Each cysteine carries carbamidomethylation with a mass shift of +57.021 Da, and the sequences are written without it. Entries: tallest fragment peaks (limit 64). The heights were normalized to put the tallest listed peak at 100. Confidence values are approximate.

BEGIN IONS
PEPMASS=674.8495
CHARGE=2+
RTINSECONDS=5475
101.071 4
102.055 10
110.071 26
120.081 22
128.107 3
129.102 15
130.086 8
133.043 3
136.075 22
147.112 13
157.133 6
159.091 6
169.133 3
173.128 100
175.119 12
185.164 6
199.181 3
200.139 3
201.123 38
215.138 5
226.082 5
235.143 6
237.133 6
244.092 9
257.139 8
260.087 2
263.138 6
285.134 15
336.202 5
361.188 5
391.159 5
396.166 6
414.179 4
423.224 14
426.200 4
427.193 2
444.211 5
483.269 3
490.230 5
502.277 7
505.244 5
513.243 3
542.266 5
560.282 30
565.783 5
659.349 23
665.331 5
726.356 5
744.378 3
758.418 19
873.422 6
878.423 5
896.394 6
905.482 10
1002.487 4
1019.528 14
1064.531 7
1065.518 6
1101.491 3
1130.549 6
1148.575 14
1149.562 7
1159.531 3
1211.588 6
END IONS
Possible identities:
1. SLENFVVHFEK [high]
Formula: C63H93N15O18
Precursor mass error: +1.6 ppm
Explained intensity: 72%
Cleavages seen: 8 of 10
Source protein: 5MP1/2-like HEAT domain-containing protein (MEDL_25034, A0A8S3RS40)
Neutral mass: 1347.684 Da
Residues whose order the peaks leave open: S1-L2, F9-E10
Explained peaks:
* 173.128 = a2
* 201.123 = b2
* 560.282 = y4
* 110.071 = imm. H
* 659.349 = y5
* 120.081 = imm. F
* 758.418 = y6
* 129.102 = y1-H2O
* 285.134 = internal-HF
* 1148.575 = y9
* 423.224 = y3
* 1019.528 = y8
* 147.112 = y1
* 102.055 = imm. E
* 905.482 = y7
* 244.092 = internal-EN
* 130.086 = y1-NH3
* 257.139 = internal-HF-CO
* 237.133 = internal-VH
* 396.166 = internal-HFE-H2O
* 336.202 = internal-VVH
* 361.188 = internal-NFV
* 542.266 = y4-H2O
* 565.783 = y9-H2O²⁺
* 391.159 = internal-ENF
* 444.211 = b4
* 226.082 = internal-EN-H2O
* 490.230 = internal-ENFV
* 426.200 = b4-H2O
* 414.179 = internal-HFE
* 483.269 = internal-FVVH
* 513.243 = internal-VHFE

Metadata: The origin of the sample is Mytilus edulis. Sample conditions: material: digestive gland mitochondria; extract: phosphoprotein enrichment; treatment: normoxic control. The peptides come from proteins digested with trypsin. The data come from Q Exactive.